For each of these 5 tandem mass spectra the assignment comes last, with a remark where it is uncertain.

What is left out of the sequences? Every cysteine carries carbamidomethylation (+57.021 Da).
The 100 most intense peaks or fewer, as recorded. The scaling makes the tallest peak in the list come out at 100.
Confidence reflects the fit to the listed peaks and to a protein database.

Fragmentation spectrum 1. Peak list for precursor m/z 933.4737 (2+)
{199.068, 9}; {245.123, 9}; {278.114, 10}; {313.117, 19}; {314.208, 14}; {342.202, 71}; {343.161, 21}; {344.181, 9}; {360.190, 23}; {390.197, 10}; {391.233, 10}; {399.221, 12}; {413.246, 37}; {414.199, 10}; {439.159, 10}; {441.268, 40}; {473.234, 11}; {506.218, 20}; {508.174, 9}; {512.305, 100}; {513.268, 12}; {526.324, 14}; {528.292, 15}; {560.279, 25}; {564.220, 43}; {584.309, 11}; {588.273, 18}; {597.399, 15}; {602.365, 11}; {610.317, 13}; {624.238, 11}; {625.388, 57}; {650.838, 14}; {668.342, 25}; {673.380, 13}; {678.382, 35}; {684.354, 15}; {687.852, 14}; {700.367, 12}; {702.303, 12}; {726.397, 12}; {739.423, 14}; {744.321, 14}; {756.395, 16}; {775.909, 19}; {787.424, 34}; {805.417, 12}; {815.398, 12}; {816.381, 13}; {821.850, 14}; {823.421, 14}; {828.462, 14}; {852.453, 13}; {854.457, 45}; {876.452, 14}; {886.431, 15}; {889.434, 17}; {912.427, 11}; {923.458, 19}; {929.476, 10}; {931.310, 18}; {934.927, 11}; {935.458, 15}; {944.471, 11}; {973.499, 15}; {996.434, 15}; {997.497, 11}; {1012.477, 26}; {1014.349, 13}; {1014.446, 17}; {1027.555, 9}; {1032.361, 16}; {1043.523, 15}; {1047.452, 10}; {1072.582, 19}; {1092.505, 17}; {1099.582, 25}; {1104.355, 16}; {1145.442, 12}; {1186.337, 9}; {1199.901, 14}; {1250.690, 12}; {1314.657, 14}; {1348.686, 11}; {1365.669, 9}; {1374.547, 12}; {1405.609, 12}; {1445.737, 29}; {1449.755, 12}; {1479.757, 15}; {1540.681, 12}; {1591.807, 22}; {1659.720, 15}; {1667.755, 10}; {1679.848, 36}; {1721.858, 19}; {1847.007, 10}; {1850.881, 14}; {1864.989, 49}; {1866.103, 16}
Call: VEIVAINDPFIDLNYM (85%)
Calculated monoisotopic mass: 1864.9281 Da; Share of listed intensity explained: 25%; Observed mass: 1864.933 Da
Annotation: b5 at 512.305 | b3 at 342.202 | b6 at 625.388 | b8 at 854.457 | b4 at 441.268 | y8 at 1012.477 | internal IND at 343.161 | internal DLNY at 506.218 | y2 at 313.117 | b7 at 739.423 | a3 at 314.208 | internal PFIDLN at 700.367 | internal DPFI at 473.234 | internal AIND at 414.199

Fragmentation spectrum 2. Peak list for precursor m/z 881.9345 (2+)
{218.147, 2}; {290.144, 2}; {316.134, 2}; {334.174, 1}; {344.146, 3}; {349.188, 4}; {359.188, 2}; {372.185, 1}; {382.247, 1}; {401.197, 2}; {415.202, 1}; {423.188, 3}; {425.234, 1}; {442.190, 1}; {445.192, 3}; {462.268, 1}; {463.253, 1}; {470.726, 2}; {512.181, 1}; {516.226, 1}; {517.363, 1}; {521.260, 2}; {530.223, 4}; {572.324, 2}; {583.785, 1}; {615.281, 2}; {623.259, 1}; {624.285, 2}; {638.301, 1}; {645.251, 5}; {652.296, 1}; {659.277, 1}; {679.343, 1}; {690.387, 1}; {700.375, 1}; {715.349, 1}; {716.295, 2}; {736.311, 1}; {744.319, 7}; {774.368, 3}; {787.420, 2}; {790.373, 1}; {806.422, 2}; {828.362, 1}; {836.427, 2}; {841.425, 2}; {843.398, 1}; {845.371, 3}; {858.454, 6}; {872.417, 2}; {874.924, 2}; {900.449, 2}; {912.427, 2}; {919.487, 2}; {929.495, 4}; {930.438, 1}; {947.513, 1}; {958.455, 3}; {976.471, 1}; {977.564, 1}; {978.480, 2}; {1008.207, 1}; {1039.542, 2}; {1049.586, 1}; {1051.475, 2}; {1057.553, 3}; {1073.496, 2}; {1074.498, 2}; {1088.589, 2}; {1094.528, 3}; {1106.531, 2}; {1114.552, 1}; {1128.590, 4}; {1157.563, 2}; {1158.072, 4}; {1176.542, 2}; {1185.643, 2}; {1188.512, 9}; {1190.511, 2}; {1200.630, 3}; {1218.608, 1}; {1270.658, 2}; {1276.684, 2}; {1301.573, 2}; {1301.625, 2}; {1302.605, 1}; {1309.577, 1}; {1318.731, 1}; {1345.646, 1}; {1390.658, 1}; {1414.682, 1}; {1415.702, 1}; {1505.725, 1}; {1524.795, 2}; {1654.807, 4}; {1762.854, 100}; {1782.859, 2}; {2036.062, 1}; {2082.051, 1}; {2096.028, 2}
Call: M[Oxidation]T[Dehydrated]LADDVTLDDLIMAK (60%) / M[Oxidation]TLAD[Dehydrated]DVTLDDLIMAK (20%) / M[Oxidation]TLADD[Dehydrated]VTLDDLIMAK (5%)
Observed mass: 1761.854 Da
Annotation (first sequence): precursor at 1762.854 | b11 at 1188.512 | b7 at 744.319 | b6 at 645.251 | b5 at 530.223 | y3 at 349.188 | b8 at 845.371 | b9 at 958.455 | b12 at 1301.573 | b10 at 1073.496 | b10 13C at 1074.498 | y2 at 218.147 | y4 at 462.268 | b4 at 415.202 | y6 at 690.387 | b13 at 1414.682

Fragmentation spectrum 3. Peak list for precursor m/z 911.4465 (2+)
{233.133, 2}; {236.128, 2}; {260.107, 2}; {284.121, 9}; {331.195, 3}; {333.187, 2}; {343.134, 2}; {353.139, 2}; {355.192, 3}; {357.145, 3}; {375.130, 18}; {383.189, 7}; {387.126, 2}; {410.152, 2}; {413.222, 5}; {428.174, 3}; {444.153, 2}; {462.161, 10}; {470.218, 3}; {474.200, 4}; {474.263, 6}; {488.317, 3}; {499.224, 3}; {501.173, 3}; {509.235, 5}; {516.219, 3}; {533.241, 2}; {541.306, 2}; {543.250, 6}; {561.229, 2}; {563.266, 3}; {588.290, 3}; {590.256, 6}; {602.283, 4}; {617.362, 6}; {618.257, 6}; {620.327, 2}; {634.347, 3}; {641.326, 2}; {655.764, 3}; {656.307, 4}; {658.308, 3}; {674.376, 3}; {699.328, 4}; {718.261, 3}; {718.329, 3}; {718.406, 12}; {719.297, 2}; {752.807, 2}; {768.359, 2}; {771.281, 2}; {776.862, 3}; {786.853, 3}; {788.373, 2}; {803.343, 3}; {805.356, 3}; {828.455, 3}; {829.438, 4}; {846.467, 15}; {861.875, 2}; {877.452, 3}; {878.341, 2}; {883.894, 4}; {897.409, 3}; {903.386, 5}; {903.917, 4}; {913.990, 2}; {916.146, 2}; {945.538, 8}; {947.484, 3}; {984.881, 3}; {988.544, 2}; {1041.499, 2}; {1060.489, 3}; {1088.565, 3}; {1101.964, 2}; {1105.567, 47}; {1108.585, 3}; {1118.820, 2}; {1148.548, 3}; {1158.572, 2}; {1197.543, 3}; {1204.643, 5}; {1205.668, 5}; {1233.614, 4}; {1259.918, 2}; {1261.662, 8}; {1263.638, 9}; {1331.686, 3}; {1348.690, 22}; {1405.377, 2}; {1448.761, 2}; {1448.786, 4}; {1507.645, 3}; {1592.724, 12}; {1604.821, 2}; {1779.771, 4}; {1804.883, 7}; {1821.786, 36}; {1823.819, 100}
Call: VDCVSGVCVQTETVLR (99%)
Calculated monoisotopic mass: 1820.8761 Da; Share of listed intensity explained: 29%; Observed mass: 1820.878 Da
Annotation: y9 at 1105.567 | y12 at 1348.690 | b3 at 375.130 | y7 at 846.467 | y6 at 718.406 | y8 at 945.538 | y11 at 1261.662 | b6 at 618.257 | y5 at 617.362 | y10 at 1204.643 | b4 at 474.200 | y7-NH3 at 829.438 | y12-NH3 at 1331.686 | y4 at 488.317 | y7-H2O at 828.455 | a5 at 533.241 | b5 at 561.229

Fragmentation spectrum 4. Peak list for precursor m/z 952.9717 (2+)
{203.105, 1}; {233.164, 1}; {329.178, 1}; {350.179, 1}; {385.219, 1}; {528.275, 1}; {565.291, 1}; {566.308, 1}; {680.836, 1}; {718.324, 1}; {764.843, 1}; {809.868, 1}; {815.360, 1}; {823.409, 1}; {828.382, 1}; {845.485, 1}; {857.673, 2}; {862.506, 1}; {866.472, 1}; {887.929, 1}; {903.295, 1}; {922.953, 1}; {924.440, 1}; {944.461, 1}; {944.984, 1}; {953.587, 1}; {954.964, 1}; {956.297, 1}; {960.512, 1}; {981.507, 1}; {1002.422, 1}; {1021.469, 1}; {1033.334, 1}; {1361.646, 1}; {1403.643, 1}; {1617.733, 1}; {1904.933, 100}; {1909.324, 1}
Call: IFVGGIKEDTEEYNLR with a sodium ion in place of a proton (+21.982 Da) (unlocalised) (40%)
Observed mass: 1903.929 Da
Annotation: precursor at 1904.933 | b9 at 981.507 | y7 at 924.440 | a2 at 233.164 | y13-NH3^2+ at 764.843 | y3-NH3 at 385.219 | precursor-NH3^2+ at 944.461 | b14 at 1617.733 | y15-NH3^2+ at 887.929 | b8 at 866.472 | y6 at 823.409 | y8-H2O at 1021.469

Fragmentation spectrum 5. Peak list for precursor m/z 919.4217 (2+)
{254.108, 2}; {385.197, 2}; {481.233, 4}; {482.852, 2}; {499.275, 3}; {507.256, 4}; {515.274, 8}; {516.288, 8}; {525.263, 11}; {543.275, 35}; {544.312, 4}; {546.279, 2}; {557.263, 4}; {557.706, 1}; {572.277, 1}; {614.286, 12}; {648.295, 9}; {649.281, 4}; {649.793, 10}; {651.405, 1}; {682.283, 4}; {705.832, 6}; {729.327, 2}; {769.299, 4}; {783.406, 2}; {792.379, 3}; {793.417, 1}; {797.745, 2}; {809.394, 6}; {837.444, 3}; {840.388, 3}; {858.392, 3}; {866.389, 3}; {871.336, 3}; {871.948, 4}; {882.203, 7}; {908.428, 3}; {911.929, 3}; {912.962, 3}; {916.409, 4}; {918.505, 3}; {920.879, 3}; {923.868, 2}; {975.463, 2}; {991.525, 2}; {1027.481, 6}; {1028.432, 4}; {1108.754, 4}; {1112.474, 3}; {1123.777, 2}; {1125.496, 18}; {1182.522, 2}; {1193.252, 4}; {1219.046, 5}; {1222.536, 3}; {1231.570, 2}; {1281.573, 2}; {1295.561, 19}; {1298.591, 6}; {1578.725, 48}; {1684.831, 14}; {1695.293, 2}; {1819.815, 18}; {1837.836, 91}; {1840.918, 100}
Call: TGTP[Oxidation]GLP[Oxidation]GPP[Oxidation]GPM[Oxidation]GPP[Oxidation]GDR (45%) / TGTP[Oxidation]GLP[Oxidation]GPP[Oxidation]GP[Oxidation]MGPP[Oxidation]GDR (20%)
Observed mass: 1836.829 Da
Annotation (first sequence): precursor at 1837.836 | y16 at 1578.725 | b6 at 543.275 | y13 at 1295.561 | y11 at 1125.496 | y6 at 614.286 | b6-H2O at 525.263 | y13^2+ at 648.295 | y5 at 557.263 | y10 at 1028.432 | y17^2+ at 840.388 | b9-H2O at 792.379 | y8 at 858.392 | b14 at 1281.573 | y12 at 1182.522 | y13-CH4SO at 1231.570

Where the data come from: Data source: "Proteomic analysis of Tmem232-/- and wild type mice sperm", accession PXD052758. The sample was prepared from Mus musculus. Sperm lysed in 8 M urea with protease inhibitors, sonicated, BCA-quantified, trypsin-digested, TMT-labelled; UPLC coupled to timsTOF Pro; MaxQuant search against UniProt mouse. The peptides result from digestion with trypsin. The experiment used timsTOF Pro as its mass spectrometer. Processing: isotope clusters collapsed and converted to charge 1; other peaks left as measured.